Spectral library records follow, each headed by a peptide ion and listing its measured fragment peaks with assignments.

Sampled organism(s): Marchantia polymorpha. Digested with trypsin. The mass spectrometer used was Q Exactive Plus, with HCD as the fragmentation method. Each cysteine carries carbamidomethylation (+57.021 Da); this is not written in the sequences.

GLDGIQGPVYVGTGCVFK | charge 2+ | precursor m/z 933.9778
1411.70 [28] y13
1394.68 [39] y13-NH3
1393.70 [8] y13-H2O
1312.73 [6]
1310.75 [29]
1309.75 [13]
1285.63 [7]
1283.64 [100] y12
1226.62 [57] y11
1100.59 [6]
1088.57 [6]
1030.50 [44] y9
1013.55 [8]
900.50 [18]
899.49 [15]
867.44 [34] y8
803.43 [10]
768.37 [70] y7
711.35 [9] y6
706.35 [6] y13++
697.35 [18] y13-H2O++
641.32 [6] b7
610.30 [15] y5
584.30 [9] b6
566.29 [6] b6-H2O
557.29 [6]
556.31 [10] a6
539.28 [8]
528.24 [10]
471.22 [10]
456.24 [24] b5
454.19 [12]
453.21 [7]
444.21 [7]
428.25 [53] a5
414.20 [6] internal DGIQ
411.22 [8]
410.24 [13]
393.25 [7] y3
365.18 [10]
354.20 [15]
343.16 [58] b4
337.19 [6]
325.15 [6] b4-H2O
299.17 [10] internal GIQ
294.18 [17] y2
286.14 [25] b3
258.14 [10] a3
254.15 [7] internal GPV
239.17 [12]
228.13 [7]
211.18 [7]
201.12 [6]
197.13 [5] internal PV
186.09 [7] internal QG
175.12 [6]
171.11 [31] b2
147.11 [8] y1
143.12 [30] a2
142.63 [6]
136.08 [7] Imm-Y
129.10 [8] y1-H2O
120.08 [10] Imm-F
101.07 [11] Imm-Q
Posterior probability: 99%

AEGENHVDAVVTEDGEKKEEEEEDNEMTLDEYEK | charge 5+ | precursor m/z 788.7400
1139.48 [5] y9-H2O
1121.52 [17] b11
1043.11 [14]
1028.46 [31] y8
1022.45 [35] b10
1015.08 [5] b27+++
1010.44 [7] y8-H2O
971.42 [45] b26+++
965.41 [12]
962.08 [13]
960.06 [7]
935.89 [9]
934.71 [6]
931.64 [11]
931.39 [13]
929.05 [18]
928.40 [22] b25+++
927.64 [5]
927.39 [6]
923.38 [20] b9
923.05 [8]
922.73 [11]
922.40 [5]
916.72 [6]
904.72 [12]
899.41 [16]
899.04 [8]
897.42 [100] y7
896.36 [7]
895.39 [6] a9
890.38 [15] b24+++
879.38 [5]
861.70 [5]
856.36 [6]
852.35 [14] b8
824.02 [6]
822.37 [8]
796.37 [55] y6
723.32 [5]
683.29 [68] y5
638.24 [5] b6
611.78 [6] b12++
568.26 [17] y4
561.26 [7] b11++
550.25 [5] y4-H2O
511.73 [10] b10++
497.73 [13]
449.21 [8] y7++
439.22 [18] y3
398.69 [10] y6++
346.12 [5] internal TED
276.16 [10] y2
258.14 [6] y2-H2O
245.08 [6] internal ED
215.14 [6] internal TL
201.09 [33] b2
187.14 [13] internal TL-CO
173.09 [51] a2
155.08 [11]
147.11 [11] y1
136.08 [10] Imm-Y
129.10 [12] y1-H2O
104.05 [59] Imm-M
102.06 [41] Imm-E
Posterior probability: 99%

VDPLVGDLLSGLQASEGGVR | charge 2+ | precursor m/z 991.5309
1557.82 [22] y16
1495.73 [5]
1460.72 [10]
1458.75 [100] y15
1458.40 [6]
1440.73 [4] y15-H2O
1402.69 [7]
1401.71 [14]
1286.70 [22] y13
1269.58 [5]
1173.62 [52] y12
1060.53 [83] y11
1060.31 [4]
1042.53 [5] y11-H2O
1032.49 [5]
1009.54 [5]
1005.49 [5]
1004.50 [5]
983.89 [20]
973.51 [52] y10
968.43 [4]
947.90 [5]
922.53 [15] b9
916.47 [8] y9
884.48 [46] y18++
875.98 [7] y18-H2O++ 13C
875.48 [5] y18-H2O++
823.45 [8]
810.43 [5]
809.44 [20] b8
803.40 [29] y8
795.46 [5]
733.36 [7]
711.35 [5]
710.37 [7]
708.43 [8]
696.35 [7] b7
675.34 [19] y7
618.32 [5]
604.31 [16] y6
595.34 [11] internal PLVGDL
581.33 [4] b6
524.31 [38] b5
517.27 [8] y5
496.31 [4]
482.26 [25] internal PLVGD
464.25 [5]
425.24 [53] b4
397.25 [16] a4
388.23 [18] y4
326.17 [16] internal DPL
312.15 [24] b3
310.21 [26] internal PLV
229.12 [4] internal DL
226.12 [9]
211.14 [41] internal PL
183.15 [24] internal PL-CO
175.12 [14] y1
162.08 [6]
147.11 [5]
136.08 [6]
130.06 [5]
120.08 [6]
117.84 [5]
Posterior probability: 99%